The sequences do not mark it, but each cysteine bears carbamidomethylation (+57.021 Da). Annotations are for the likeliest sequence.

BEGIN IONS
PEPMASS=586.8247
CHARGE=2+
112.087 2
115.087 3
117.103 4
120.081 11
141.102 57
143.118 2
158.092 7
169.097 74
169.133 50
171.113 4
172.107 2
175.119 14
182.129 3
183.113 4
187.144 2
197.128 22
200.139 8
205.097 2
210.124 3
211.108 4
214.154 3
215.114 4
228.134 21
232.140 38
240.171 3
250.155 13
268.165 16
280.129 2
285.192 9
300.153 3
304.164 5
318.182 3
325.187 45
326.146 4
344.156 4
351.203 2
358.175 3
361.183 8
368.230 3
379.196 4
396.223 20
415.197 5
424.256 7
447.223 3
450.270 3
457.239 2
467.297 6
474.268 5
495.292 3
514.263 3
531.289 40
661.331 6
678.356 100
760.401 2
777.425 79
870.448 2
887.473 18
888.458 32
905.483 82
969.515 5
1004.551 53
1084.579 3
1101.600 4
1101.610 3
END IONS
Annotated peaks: 175.119 -> y(1), 232.140 -> y(2), 361.183 -> y(3), 474.268 -> y(4), 531.289 -> y(5), 678.356 -> y(6), 777.425 -> y(7), 905.483 -> y(8), 1004.551 -> y(9), 1101.610 -> y(10), 169.097 -> b(2), 268.165 -> b(3), 396.223 -> b(4), 495.292 -> b(5), 158.092 -> y(1)-NH3, 215.114 -> y(2)-NH3, 344.156 -> y(3)-NH3, 457.239 -> y(4)-NH3, 514.263 -> y(5)-NH3, 661.331 -> y(6)-NH3, 760.401 -> y(7)-NH3, 887.473 -> y(8)-H2O, 888.458 -> y(8)-NH3, 1084.579 -> y(10)-NH3, 250.155 -> b(3)-H2O, 379.196 -> b(4)-NH3, 141.102 -> a(2), 240.171 -> a(3), 368.230 -> a(4), 467.297 -> a(5), 143.118 -> internal GL-CO, 169.133 -> internal PV-CO, 171.113 -> internal GL, 197.128 -> internal PV, 200.139 -> internal VQ-CO, 205.097 -> internal FG, 228.134 -> internal VQ, 300.153 -> internal GLE, 304.164 -> internal VFG, 318.182 -> internal FGL, 325.187 -> internal PVQ, 424.256 -> internal PVQV, 447.223 -> internal FGLE, 112.087 -> immonium R-NH3, 120.081 -> immonium F
Interpretation: APVQVFGLEGR - 0.99
Calculated monoisotopic mass: 1171.6350 Da | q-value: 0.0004 | Precursor neutral mass: 1171.635 Da | Order taken from the database: none

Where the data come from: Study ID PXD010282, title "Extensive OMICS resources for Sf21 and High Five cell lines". Species in the dataset: Spodoptera frugiperda and Trichoplusia ni. The sample: strain: Sf21; material: cells; extract: tryptic peptides, high pH reversed-phase prefractionated; method: MaxQuant Andromeda peak list, HCD FTMS. Proteolysis was carried out with trypsin. Processing: isotope clusters collapsed and converted to charge 1; other peaks left as measured.